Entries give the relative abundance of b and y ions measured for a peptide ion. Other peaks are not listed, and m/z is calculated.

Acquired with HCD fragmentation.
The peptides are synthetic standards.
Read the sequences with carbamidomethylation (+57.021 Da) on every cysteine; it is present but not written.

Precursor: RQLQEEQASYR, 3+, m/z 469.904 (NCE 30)
175.119 | 26 (y1)
213.111 | 2 (y3^2)
263.658 | 9 (b4^2)
285.167 | 32 (b2)
328.180 | 3 (b5^2)
338.182 | 16 (y2)
398.251 | 62 (b3)
425.214 | 55 (y3)
496.251 | 100 (y4)
526.310 | 60 (b4)
624.310 | 82 (y5)
655.352 | 65 (b5)
753.353 | 20 (y6)
784.395 | 30 (b6)
882.395 | 17 (y7)
912.453 | 4 (b7)

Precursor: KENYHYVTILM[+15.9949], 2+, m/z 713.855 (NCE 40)
166.053 | 100 (y1)
258.145 | 3 (b2)
279.137 | 41 (y2)
336.659 | 11 (b5^2)
372.188 | 2 (b3)
418.190 | 14 (b6^2)
467.725 | 4 (b7^2)
535.251 | 5 (b4)
672.310 | 33 (b5)
835.373 | 13 (b6)
934.442 | 5 (b7)
1035.489 | 5 (b8)
1148.573 | 1 (b9)

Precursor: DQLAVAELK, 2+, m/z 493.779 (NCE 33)
147.113 | 9 (y1)
244.093 | 100 (b2)
260.197 | 24 (y2)
280.176 | 1 (y5^2)
315.695 | 1 (y6^2)
357.177 | 14 (b3)
389.239 | 7 (y3)
428.214 | 4 (b4)
436.266 | 1 (y8^2)
460.277 | 22 (y4)
527.282 | 1 (b5)
559.345 | 19 (y5)
630.382 | 38 (y6)
727.362 | 1 (b7)
743.466 | 31 (y7)

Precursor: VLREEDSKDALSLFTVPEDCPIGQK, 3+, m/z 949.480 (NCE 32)
147.113 | 3 (y1)
213.160 | 1 (b2)
275.171 | 1 (y2)
332.193 | 9 (y3)
369.261 | 3 (b3)
445.277 | 1 (y4)
479.254 | 1 (b8^2)
498.303 | 2 (b4)
522.245 | 12 (y9^2)
536.767 | 10 (b9^2)
542.330 | 20 (y5)
571.779 | 3 (y10^2)
572.286 | 10 (b10^2)
627.346 | 5 (b5)
628.828 | 6 (b11^2)
672.344 | 7 (b12^2)
702.360 | 19 (y6)
728.886 | 8 (b13^2)
742.373 | 20 (b6)
802.420 | 5 (b14^2)
817.387 | 8 (y7)
829.405 | 9 (b7)
852.944 | 4 (b15^2)
902.478 | 2 (b16^2)
946.430 | 4 (y8)
957.500 | 5 (b8)
1043.483 | 100 (y9)
1072.527 | 11 (b9)
1142.551 | 18 (y10)
1143.564 | 13 (b10)
1243.599 | 17 (y11)
1256.648 | 7 (b11)
1343.680 | 3 (b12)
1390.667 | 10 (y12)
1456.764 | 2 (b13)
1503.751 | 2 (y13)
1590.783 | 3 (y14)
1803.949 | 2 (b16)

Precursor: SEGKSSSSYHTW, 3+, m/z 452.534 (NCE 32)
205.097 | 64 (y1)
217.082 | 100 (b2)
274.103 | 7 (b3)
306.145 | 93 (y2)
347.153 | 4 (y5^2)
443.204 | 76 (y3)
525.728 | 6 (b10^2)
541.749 | 12 (y9^2)
570.259 | 31 (y10^2)
576.252 | 29 (b11^2)
606.267 | 26 (y4)
693.299 | 33 (y5)
780.331 | 37 (y6)
867.363 | 26 (y7)
913.390 | 11 (b9)
954.395 | 93 (y8)

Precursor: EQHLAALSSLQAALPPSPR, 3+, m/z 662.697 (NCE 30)
175.119 | 1 (y1)
228.632 | 1 (y4^2)
258.108 | 1 (b2)
272.172 | 2 (y2)
277.158 | 21 (y5^2)
333.700 | 1 (y6^2)
359.204 | 1 (y3)
382.208 | 2 (b7^2)
395.167 | 3 (b3)
425.725 | 1 (b8^2)
456.257 | 9 (y4)
469.241 | 2 (b9^2)
508.251 | 4 (b4)
525.783 | 3 (b10^2)
553.309 | 100 (y5)
579.289 | 4 (b5)
589.812 | 7 (b11^2)
625.330 | 10 (b12^2)
650.326 | 7 (b6)
660.849 | 2 (b13^2)
666.393 | 15 (y6)
717.391 | 1 (b14^2)
737.430 | 20 (y7)
763.410 | 10 (b7)
808.468 | 17 (y8)
850.442 | 4 (b8)
936.526 | 8 (y9)
1050.558 | 2 (b10)
1178.616 | 1 (b11)
1249.654 | 1 (b12)
1320.691 | 3 (b13)
1433.775 | 1 (b14)

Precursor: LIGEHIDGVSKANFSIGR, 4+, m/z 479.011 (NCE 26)
175.119 | 1 (y1)
227.175 | 6 (b2)
232.140 | 1 (y2)
332.195 | 1 (b6^2)
345.224 | 1 (y3)
382.706 | 1 (y7^2)
432.257 | 4 (y4)
446.754 | 1 (y8^2)
490.270 | 3 (y9^2)
500.935 | 12 (y14^3)
543.950 | 1 (y15^3)
550.298 | 1 (b5)
562.957 | 100 (y16^3)
568.315 | 6 (y11^2)
579.325 | 3 (y5)
600.651 | 38 (y17^3)
625.828 | 12 (y12^2)
682.370 | 6 (y13^2)
693.368 | 4 (y6)
750.900 | 2 (y14^2)
764.405 | 4 (y7)
815.421 | 1 (y15^2)
892.500 | 1 (y8)
979.532 | 1 (y9)

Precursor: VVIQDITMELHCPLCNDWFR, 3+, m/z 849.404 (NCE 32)
175.119 | 12 (y1)
199.144 | 100 (b2)
312.150 | 5 (y4^2)
312.228 | 11 (b3)
322.187 | 4 (y2)
440.287 | 2 (b4)
508.267 | 32 (y3)
555.314 | 6 (b5)
623.294 | 7 (y4)
634.271 | 4 (y9^2)
702.800 | 15 (y10^2)
737.337 | 7 (y5)
759.342 | 10 (y11^2)
823.864 | 10 (y12^2)
889.384 | 14 (y13^2)
897.367 | 12 (y6)
939.908 | 38 (y14^2)
996.450 | 23 (y15^2)
1010.451 | 2 (y7)
1053.963 | 52 (y16^2)
1107.504 | 71 (y8)
1117.993 | 26 (y17^2)
1174.535 | 32 (y18^2)
1267.535 | 40 (y9)
1404.594 | 20 (y10)
1517.678 | 5 (y11)
1646.720 | 2 (y12)

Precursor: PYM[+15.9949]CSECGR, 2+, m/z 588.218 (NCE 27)
175.119 | 2 (y1)
232.140 | 6 (y2)
261.123 | 56 (b2)
392.171 | 16 (y3)
408.159 | 34 (b3)
458.160 | 30 (y7^2)
521.214 | 10 (y4)
539.691 | 50 (y8^2)
568.189 | 8 (b4)
608.246 | 28 (y5)
655.221 | 2 (b5)
768.276 | 73 (y6)
784.264 | 5 (b6)
915.312 | 100 (y7)
944.295 | 1 (b7)
1078.375 | 43 (y8)

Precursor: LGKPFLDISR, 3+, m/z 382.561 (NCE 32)
171.113 | 3 (b2)
175.119 | 25 (y1)
188.121 | 1 (y3^2)
262.151 | 43 (y2)
299.208 | 6 (b3)
375.235 | 75 (y3)
375.711 | 1 (y6^2)
396.261 | 1 (b4)
424.237 | 43 (y7^2)
488.285 | 2 (y8^2)
490.262 | 100 (y4)
516.795 | 1 (y9^2)
543.329 | 17 (b5)
603.346 | 63 (y5)
656.413 | 1 (b6)
750.414 | 49 (y6)
771.440 | 2 (b7)
847.467 | 96 (y7)

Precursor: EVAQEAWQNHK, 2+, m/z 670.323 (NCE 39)
147.113 | 26 (y1)
229.118 | 83 (b2)
284.172 | 100 (y2)
300.155 | 13 (b3)
398.215 | 83 (y3)
526.273 | 44 (y4)
712.353 | 83 (y5)
783.390 | 83 (y6)
912.432 | 63 (y7)
1040.491 | 13 (y8)
1111.528 | 43 (y9)

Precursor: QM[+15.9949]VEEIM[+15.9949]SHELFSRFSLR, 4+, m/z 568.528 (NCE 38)
175.119 | 86 (y1)
276.101 | 12 (b2)
288.203 | 12 (y2)
375.235 | 5 (y3)
383.222 | 3 (y6^2)
431.235 | 30 (y10^3)
456.756 | 12 (y7^2)
460.246 | 13 (y11^3)
509.258 | 15 (y12^3)
513.298 | 42 (y8^2)
522.303 | 16 (y4)
546.952 | 4 (y13^3)
577.819 | 74 (y9^2)
632.981 | 6 (y15^3)
646.349 | 53 (y10^2)
689.865 | 100 (y11^2)
763.383 | 30 (y12^2)
819.925 | 6 (y13^2)
884.446 | 5 (y14^2)

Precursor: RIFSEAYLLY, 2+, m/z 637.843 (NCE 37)
182.081 | 30 (y1)
295.165 | 19 (y2)
434.222 | 3 (b7^2)
633.336 | 19 (b5)
704.373 | 61 (b6)
867.436 | 100 (b7)
980.520 | 59 (b8)
1093.604 | 7 (b9)

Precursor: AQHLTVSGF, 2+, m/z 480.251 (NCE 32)
166.086 | 100 (y1)
200.103 | 1 (b2)
223.108 | 52 (y2)
276.150 | 1 (b5^2)
310.140 | 11 (y3)
325.685 | 1 (b6^2)
337.162 | 36 (b3)
369.201 | 1 (b7^2)
397.711 | 1 (b8^2)
409.208 | 1 (y4)
450.246 | 21 (b4)
551.294 | 18 (b5)
650.362 | 7 (b6)
737.394 | 4 (b7)
760.399 | 1 (y7)
794.416 | 4 (b8)